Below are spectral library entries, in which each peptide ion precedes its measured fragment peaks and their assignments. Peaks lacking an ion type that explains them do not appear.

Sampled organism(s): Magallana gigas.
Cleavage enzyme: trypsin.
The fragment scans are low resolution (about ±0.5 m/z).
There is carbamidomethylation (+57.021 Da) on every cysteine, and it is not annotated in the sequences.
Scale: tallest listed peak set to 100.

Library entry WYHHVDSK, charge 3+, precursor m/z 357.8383
234.21,55 (y2)
419.85,100 (b6^2)
443.43,54 (y7^2)
Confidence: 99%

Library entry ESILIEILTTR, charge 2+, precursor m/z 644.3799
276.24,10 (y2)
330.26,5 (b3)
377.31,64 (y3)
425.27,26 (b4-H2O)
443.29,10 (b4)
490.30,40 (y4)
491.40,5 (y4 isotope)
528.38,5 (a5)
536.36,5 (y9^2)
538.29,37 (b5-H2O)
539.27,6 (b5-H2O isotope)
556.31,16 (b5)
603.37,27 (y5)
604.38,6 (y5 isotope)
635.57,46 (precursor-H2O^2)
667.32,16 (b6-H2O)
685.42,9 (b6)
732.44,100 (y6)
733.48,20 (y6 isotope)
780.44,20 (b7-H2O)
798.44,15 (b7)
799.46,4 (b7 isotope)
845.50,45 (y7)
846.57,11 (y7 isotope)
893.49,26 (b8-H2O)
894.59,9 (b8-H2O isotope)
911.49,30 (b8)
912.48,11 (b8 isotope)
958.55,21 (y8)
959.61,7 (y8 isotope)
994.51,9 (b9-H2O)
1012.49,7 (b9)
Confidence: 99%

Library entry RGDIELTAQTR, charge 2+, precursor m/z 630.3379
329.27,60 (b3)
571.36,35 (b5)
576.43,15 (y5)
684.45,14 (b6)
689.47,34 (y6)
690.45,12 (y6 isotope)
785.48,18 (b7)
818.51,21 (y7)
856.47,20 (b8)
857.51,10 (b8 isotope)
931.58,100 (y8)
932.55,41 (y8 isotope)
984.56,21 (b9)
1103.66,22 (y10)
Confidence: 99%

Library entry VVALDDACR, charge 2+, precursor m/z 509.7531
171.13,13 (a2)
199.14,19 (b2)
242.18,5 (a3)
270.28,16 (b3)
383.33,12 (b4)
406.30,4 (y3)
410.93,14 (y7^2)
498.48,9 (b5)
500.64,48 (precursor-H2O^2)
521.33,14 (y4)
522.26,4 (y4 isotope)
619.33,16 (y5-NH3)
620.32,5 (y5-NH3 isotope)
636.30,40 (y5)
637.27,11 (y5 isotope)
749.37,26 (y6)
750.35,8 (y6 isotope)
820.39,100 (y7)
821.38,43 (y7 isotope)
Confidence: 99%

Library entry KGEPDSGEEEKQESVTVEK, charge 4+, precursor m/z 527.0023
315.21,18 (b3)
375.28,16 (y3)
400.90,46 (b8^2)
436.12,22 (y11^3)
465.28,24 (b9^2)
476.23,100 (y4)
477.26,21 (y4 isotope)
509.15,35 (b5-H2O)
511.09,65 (b14^3)
520.78,98 (b10-H2O^2)
575.30,21 (y5)
577.70,23 (b16^3)
589.01,41 (y10^2)
614.35,15 (b6)
644.52,47 (y11-H2O^2 or y6-H2O)
653.54,100 (y11^2)
658.00,25 (b12^2)
662.50,24 (y6)
663.44,9 (y6 isotope)
671.25,16 (b7)
718.02,16 (y12^2)
722.48,22 (b13^2)
757.03,64 (b14-H2O^2)
766.10,36 (b14^2)
815.49,23 (b15^2)
Confidence: 99%

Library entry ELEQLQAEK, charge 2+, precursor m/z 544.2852
225.15,4 (b2-H2O)
243.16,3 (b2)
258.20,7 (y2-H2O)
276.25,5 (y2)
347.24,26 (y3)
354.24,8 (b3-H2O)
423.45,9 (y7^2)
475.27,34 (y4)
476.29,7 (y4 isotope)
482.22,25 (b4-H2O)
535.32,100 (precursor-H2O^2)
588.31,24 (y5)
589.32,7 (y5 isotope)
595.30,32 (b5-H2O)
699.39,3 (y6-NH3)
716.44,17 (y6)
717.41,6 (y6 isotope)
723.31,8 (b6-H2O)
741.49,4 (b6)
794.39,7 (b7-H2O)
845.43,19 (y7)
846.60,4 (y7 isotope)
923.44,8 (b8-H2O)
Confidence: 99%